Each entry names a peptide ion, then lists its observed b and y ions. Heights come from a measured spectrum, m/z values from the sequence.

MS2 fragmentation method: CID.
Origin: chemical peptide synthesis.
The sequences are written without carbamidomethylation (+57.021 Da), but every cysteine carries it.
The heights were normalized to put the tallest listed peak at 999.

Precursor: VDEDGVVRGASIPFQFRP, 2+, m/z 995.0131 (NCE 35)
765.9306 (999) y14++
887.9654 (799) y16++
937.4814 (130) b17++
823.4441 (100) y15++
791.4199 (80) y6
1119.5946 (70) y10
1198.6062 (60) b12
694.3671 (20) y5
870.4316 (20) b8
904.5040 (10) y7
1085.5222 (10) b11

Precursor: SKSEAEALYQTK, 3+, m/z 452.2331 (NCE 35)
539.2824 (999) y4
408.7085 (729) b8++
703.3257 (280) b7
352.1665 (240) b7++
362.2054 (240) y6++
652.3665 (240) y5
326.6869 (210) y5++
632.2886 (170) b6
316.6479 (150) b6++
723.4036 (120) y6
376.2191 (100) y3
490.2402 (90) b9++
270.1448 (80) y4++
216.1343 (60) b2
503.2460 (60) b5
554.2695 (60) b10++
604.7933 (60) b11++
816.4098 (50) b8
248.1605 (40) y2
570.2826 (30) y10++
303.1663 (20) b3
426.7267 (20) y7++
432.2089 (20) b4
634.3301 (20) y11++
252.1266 (10) b5++

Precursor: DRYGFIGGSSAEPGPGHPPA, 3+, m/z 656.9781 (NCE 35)
620.7833 (999) b12++
729.3679 (739) y8
365.1876 (470) y8++
1240.5593 (140) b12
639.2885 (120) b5
858.4105 (120) y9
843.3870 (110) b17++
556.2620 (100) b11++
697.8204 (100) b14++
575.2936 (90) y6
809.3940 (90) b7
284.1605 (80) y3
752.3726 (60) b6
632.3151 (50) y7
429.7089 (40) y9++
580.7702 (40) y13++
929.4476 (40) y10
520.7434 (30) b10++
774.8575 (30) b16++
1111.5167 (30) b11
288.1505 (20) y6++
552.2595 (20) y12++
609.2809 (20) y14++
669.3097 (20) b13++
866.4155 (20) b8
953.4476 (20) b9
1040.4796 (20) b10
421.2194 (10) y4
477.2274 (10) b9++
508.7434 (10) y11++
739.3572 (10) y16++
767.8679 (10) y17++
891.9133 (10) b18++
1016.4796 (10) y11

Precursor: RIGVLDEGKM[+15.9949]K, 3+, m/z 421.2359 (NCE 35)
426.2823 (999) b4
654.3933 (878) b6
539.3664 (530) b5
479.2646 (394) y4
362.1707 (288) y6++
723.3342 (288) y6
240.1360 (257) y4++
304.6573 (257) y5++
608.3073 (197) y5
327.2139 (182) b3
558.2975 (151) b10++
783.4359 (121) b7
294.1482 (106) y2
968.5524 (61) b9
147.1128 (45) y1
270.1924 (45) b2
553.2997 (45) y10++
392.2216 (30) b7++
484.7798 (30) b9++
496.7577 (30) y9++
836.4182 (30) y7
840.4574 (30) b8
211.6252 (15) y3++
213.6448 (15) b4++

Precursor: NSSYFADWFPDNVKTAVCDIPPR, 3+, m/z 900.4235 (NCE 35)
1124.5464 (999) y19++
791.4063 (919) y14++
1051.0122 (759) y18++
1015.4937 (559) y17++
1206.0781 (529) y20++
864.9406 (480) y15++
957.9802 (480) y16++
1249.5941 (460) y21++
856.4346 (210) y7
1118.4578 (160) b9
1166.0229 (150) b20++
971.3893 (130) b8
785.3101 (100) b7
757.3661 (90) y6
369.2245 (80) y3
482.3085 (80) y4
578.8108 (60) y10++
742.8799 (60) y13++
1051.9674 (60) b18++
1109.4810 (60) b19++
685.3665 (50) y12++
836.3755 (50) b14++
1028.5193 (50) y9
1156.6143 (50) y10
599.2460 (40) b5
597.3355 (30) y5
628.3450 (30) y11++
670.2831 (30) b6
922.4179 (30) b16++
927.4717 (30) y8
452.1776 (20) b4
886.8994 (20) b15++
1214.5493 (20) b21++
1263.0757 (20) b22++
1293.1101 (20) y22++
1543.6488 (20) b13
1215.5105 (10) b10
1255.6827 (10) y11
1330.5375 (10) b11